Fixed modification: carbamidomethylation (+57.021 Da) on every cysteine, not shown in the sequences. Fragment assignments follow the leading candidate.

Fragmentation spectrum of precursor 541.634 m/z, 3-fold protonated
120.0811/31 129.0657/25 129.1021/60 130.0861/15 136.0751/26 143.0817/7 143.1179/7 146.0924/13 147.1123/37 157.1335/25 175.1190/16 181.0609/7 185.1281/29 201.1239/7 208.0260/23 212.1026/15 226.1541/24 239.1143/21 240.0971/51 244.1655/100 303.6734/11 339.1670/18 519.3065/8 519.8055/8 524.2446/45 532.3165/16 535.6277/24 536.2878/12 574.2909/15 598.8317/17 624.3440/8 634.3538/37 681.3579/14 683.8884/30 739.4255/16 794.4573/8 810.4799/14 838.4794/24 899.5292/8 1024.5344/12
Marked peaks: y1 +K (147.1123) | y2 +P (244.1655) | y10++ (598.8317) | y11++ +A (634.3538) | y12++ +V (683.8884) | y1-H2O (129.1021) | y1-NH3 (130.0861) | y2-H2O (226.1541) | y9-H2O++ (532.3165) | b2-H2O (239.1143) | b2-NH3 (240.0971) | b3-NH3 (339.1670) | b5-H2O (524.2446) | b10-H2O++ (574.2909) | b12-H2O++ (681.3579) | parent-H2O+++ (535.6277) | int PLRQE (624.3440)
Assignment: QQVADPLRQEITPK, high
PTMs: none
Elemental formula: C70H119N21O23
Theoretical neutral mass: 1621.8788 Da
Matched intensity: 60%
Source protein: ATP-dependent protease ATPase subunit HslU (hslU, A0ABN5CXX0)
Residues the ladder does not order: D5-T12

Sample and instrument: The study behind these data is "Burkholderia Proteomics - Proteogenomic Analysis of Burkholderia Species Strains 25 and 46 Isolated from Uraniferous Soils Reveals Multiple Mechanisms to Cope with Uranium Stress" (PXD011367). The sample material stems from Burkholderia sp. H5.7(2011). Experimental condition: strain: SRS-46; genome: SAMN08567954; material: cells; treatment: uranyl nitrate; dose: 1000 µM uranium; time: 1 day; medium: 4 M medium with 0.04% yeast extract. The sample was digested using trypsin. The experiment used Q Exactive as its mass spectrometer.